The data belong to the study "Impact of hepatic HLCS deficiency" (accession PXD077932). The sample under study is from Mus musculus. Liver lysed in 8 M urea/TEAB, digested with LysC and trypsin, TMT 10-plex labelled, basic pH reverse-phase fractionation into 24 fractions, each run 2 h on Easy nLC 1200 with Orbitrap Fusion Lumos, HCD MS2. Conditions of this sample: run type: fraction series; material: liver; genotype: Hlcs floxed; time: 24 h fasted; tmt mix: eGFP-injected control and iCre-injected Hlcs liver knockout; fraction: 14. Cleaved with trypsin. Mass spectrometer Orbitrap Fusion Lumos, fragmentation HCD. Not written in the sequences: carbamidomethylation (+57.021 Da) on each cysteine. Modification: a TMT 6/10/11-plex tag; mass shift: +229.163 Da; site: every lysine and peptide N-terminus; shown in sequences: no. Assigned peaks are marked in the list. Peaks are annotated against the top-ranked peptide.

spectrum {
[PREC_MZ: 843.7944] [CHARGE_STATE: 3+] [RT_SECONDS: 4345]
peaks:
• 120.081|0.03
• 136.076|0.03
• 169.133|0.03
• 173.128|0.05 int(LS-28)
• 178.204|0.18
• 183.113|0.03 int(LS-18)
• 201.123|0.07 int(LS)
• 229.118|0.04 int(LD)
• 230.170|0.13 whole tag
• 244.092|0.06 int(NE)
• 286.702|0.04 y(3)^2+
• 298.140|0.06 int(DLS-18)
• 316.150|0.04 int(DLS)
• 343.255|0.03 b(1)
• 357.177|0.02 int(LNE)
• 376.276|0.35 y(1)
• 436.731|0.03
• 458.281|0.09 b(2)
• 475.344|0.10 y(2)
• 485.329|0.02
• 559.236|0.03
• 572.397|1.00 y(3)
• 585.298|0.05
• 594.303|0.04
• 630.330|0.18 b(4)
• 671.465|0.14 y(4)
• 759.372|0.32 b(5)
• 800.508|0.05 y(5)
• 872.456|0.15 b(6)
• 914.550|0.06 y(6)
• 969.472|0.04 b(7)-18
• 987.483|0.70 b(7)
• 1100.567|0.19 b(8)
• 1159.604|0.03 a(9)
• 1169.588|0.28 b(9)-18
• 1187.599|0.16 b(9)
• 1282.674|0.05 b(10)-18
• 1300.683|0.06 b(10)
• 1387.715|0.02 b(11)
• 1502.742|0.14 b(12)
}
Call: LDGN(deam)ELDLSLSDLNEVPVK
Estimated confidence: near certain
Explained intensity: 91%; Bond coverage: 17 of 18; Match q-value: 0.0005; From protein: Leucine-rich repeat-containing protein 59 (Lrrc59, Q922Q8); Protein positions: 15-33; Organism: Mus musculus; Observed mass: 2528.361 Da; Order taken from the database: G3-N4